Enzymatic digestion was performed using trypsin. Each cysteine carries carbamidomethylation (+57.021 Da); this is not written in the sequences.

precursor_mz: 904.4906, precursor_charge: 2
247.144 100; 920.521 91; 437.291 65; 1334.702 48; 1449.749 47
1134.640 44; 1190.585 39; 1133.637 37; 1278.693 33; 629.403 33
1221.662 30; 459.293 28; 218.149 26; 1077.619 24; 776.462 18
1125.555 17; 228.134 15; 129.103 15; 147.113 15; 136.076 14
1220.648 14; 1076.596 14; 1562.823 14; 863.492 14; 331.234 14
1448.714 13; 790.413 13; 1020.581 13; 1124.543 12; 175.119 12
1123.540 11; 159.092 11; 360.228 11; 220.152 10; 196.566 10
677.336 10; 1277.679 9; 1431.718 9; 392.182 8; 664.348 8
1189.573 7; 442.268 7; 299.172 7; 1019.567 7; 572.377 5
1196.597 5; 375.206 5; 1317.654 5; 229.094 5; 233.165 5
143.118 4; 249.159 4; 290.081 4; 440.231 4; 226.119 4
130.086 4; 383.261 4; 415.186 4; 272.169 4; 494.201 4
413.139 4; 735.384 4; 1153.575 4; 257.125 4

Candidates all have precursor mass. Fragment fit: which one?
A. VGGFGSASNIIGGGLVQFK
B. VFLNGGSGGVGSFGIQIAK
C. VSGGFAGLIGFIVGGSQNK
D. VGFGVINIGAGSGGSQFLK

Pick B, VFLNGGSGGVGSFGIQIAK.

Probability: 0.99
Annotation: 129.10 (y1-H2O) | 130.09 (y1-NH3) | 147.11 (y1) | 218.15 (y2) | 228.13 (int(LN)) | 229.09 (int(NGG)) | 247.14 (b2) | 299.17 (int(GIQ)) | 331.23 (y3) | 360.23 (b3) | 442.27 (y4-NH3) | 459.29 (y4) | 572.38 (y5) | 629.40 (y6) | 776.46 (y7) | 863.49 (y8) | 920.52 (y9) | 1076.60 (y11) | 1133.64 (y12) | 1134.64 (y12+i) | 1220.65 (y13) | 1277.68 (y14) | 1334.70 (y15) | 1431.72 (y16-NH3)